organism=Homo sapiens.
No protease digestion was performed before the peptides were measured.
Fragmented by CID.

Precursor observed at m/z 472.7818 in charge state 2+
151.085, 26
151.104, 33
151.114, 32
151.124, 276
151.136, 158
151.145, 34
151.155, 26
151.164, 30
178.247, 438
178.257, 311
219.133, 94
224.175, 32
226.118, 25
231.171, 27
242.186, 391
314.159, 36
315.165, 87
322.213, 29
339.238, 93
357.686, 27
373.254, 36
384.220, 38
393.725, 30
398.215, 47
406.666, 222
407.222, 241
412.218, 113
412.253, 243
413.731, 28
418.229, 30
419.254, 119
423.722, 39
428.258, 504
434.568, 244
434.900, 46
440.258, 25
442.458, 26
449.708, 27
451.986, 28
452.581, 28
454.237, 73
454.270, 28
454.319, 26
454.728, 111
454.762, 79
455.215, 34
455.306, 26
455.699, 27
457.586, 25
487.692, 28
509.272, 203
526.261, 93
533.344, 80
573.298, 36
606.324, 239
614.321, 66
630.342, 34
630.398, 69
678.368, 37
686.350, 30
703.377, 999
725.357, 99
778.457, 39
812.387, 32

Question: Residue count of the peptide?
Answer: It has 9 residues.

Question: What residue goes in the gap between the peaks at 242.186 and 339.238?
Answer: A residue mass of 97.053, that of proline (P), matches the observed gap of 97.052.

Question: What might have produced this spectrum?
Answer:
  KLPPPPPQA - 99%

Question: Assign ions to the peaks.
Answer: b2-H2O 224.175, int. PQ 226.118, b2 242.186, y3 315.165, b3-NH3 322.213, b3 339.238, y4 412.218, b8-H2O^2 419.254, b8^2 428.258, y5 509.272, b5 533.344, y6 606.324, b6 630.398, y7-NH3 686.350, y7 703.377

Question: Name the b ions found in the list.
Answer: b2, b3, b5, b6 and b8.

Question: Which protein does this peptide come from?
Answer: Lysine-specific histone demethylase 1A (KDM1A, O60341), residues 150 to 158.

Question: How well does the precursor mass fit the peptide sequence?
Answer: The theoretical value, m/z 472.7818, yields a relative error of -0.1 ppm.